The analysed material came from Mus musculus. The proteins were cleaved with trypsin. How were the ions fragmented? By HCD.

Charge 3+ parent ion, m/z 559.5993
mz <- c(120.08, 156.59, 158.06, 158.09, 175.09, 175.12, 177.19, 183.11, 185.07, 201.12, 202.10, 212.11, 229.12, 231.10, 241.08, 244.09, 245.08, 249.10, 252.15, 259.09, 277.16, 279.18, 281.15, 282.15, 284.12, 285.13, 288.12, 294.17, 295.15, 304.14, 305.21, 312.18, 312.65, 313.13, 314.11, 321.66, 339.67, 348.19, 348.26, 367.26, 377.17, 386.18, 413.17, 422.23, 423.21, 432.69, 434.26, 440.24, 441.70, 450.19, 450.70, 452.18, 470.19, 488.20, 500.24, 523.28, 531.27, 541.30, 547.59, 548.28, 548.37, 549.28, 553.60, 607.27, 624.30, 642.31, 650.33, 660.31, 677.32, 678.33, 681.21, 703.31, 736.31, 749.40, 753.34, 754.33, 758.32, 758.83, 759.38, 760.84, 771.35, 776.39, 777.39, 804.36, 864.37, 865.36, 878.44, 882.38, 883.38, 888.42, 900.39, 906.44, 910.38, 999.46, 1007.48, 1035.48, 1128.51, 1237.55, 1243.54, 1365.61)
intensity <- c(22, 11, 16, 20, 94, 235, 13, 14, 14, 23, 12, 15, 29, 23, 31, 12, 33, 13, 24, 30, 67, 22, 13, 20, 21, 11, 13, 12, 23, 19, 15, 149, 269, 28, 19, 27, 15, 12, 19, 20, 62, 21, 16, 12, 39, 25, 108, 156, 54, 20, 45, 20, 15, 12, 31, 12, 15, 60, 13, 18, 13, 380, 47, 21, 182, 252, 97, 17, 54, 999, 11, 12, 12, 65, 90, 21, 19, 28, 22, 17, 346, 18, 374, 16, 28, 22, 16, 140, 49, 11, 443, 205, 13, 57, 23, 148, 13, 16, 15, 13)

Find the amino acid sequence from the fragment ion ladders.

The precursor's neutral mass is 1675.776 Da, given m/z 559.5993 and charge 3+.

y ladder, starting at 19.018 for water plus a proton, read from the C-terminus:
y1 175.12: +156.10 = R
y2 312.18: +137.06 = H
y3 440.24: +128.06 = Q
y(n) 642.31: +202.07 = possibly A + M, or D + S (order not shown)
y(n) 771.35: +129.04 = E
y(n) 900.39: +129.04 = E
y(n) 999.46: +99.07 = V
y(n) 1128.51: +129.05 = E
y(n) 1243.54: +115.03 = D
End of the y ladder to MH+: 433.24 = E with the terminal +304.21

b ions: N-terminus first, starting mass one proton (1.007):
b1 434.26: +433.25 = E with the terminal +304.21
b2 549.28: +115.02 = D
b3 678.33: +129.05 = E
b4 777.39: +99.06 = V
b5 906.44: +129.05 = E
b6 1035.48: +129.04 = E
b(n) 1237.55: +202.07 = possibly A + M, or D + S (order not shown)
b(n) 1365.61: +128.06 = Q
Subtract the last b ion from the whole peptide (MH+, less water): 293.16 = possibly H + R (order not shown)

So far the sequence reads (tmtpro)-EDEVEE{202.07}QHR, with masses in place of the unread parts.

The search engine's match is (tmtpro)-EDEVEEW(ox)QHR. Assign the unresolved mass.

W(ox) weighs 202.074, for the gap of 202.07.
Total: 1675.776 Da calculated, 1675.776 Da from the precursor.

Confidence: 90%
Peaks accounted for: 156.59 y2²⁺ | 158.09 y1-NH3 | 175.12 y1 | 201.12 EV-CO internal | 212.11 y3-NH3²⁺ | 229.12 EV internal | 231.10 EE-CO internal | 241.08 EE-H2O internal | 245.08 DE internal | 259.09 EE internal | 294.17 y2-H2O | 295.15 y2-NH3 | 305.21 cleaved tag | 312.18 y2 | 321.66 y4²⁺ | 377.17 y5-H2O²⁺ | 386.18 y5²⁺ | 422.23 y3-H2O | 423.21 y3-NH3 | 434.26 b1 | 440.24 y3 | 441.70 y6-H2O²⁺ | 450.70 y6²⁺ | 500.24 y7²⁺ | 531.27 b2-H2O | 549.28 b2 | 553.60 prec-H2O³⁺ | 624.30 y4-H2O | 642.31 y4 | 650.33 a3 | 660.31 b3-H2O | 678.33 b3 | 749.40 a4 | 753.34 y5-H2O | 759.38 b4-H2O | 771.35 y5 | 777.39 b4 | 878.44 a5 | 882.38 y6-H2O | 883.38 y6-NH3 | 888.42 b5-H2O | 900.39 y6 | 906.44 b5 | 999.46 y7 | 1007.48 a6 | 1035.48 b6 | 1128.51 y8 | 1237.55 b7 | 1243.54 y9 | 1365.61 b8